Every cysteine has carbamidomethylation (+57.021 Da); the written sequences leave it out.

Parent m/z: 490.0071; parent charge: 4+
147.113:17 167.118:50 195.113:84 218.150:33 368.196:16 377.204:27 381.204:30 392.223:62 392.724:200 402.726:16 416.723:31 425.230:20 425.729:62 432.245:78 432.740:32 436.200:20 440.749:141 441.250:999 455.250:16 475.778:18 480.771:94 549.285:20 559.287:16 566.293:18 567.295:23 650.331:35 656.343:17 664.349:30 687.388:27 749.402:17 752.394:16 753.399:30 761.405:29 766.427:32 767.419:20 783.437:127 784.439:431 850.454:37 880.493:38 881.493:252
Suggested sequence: no confident match
Observed mass: 1955.999 Da

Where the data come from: The sample is from Mus musculus. Proteins were cut into peptides with trypsin. Precursors were fragmented using HCD; instrument: Q Exactive HF.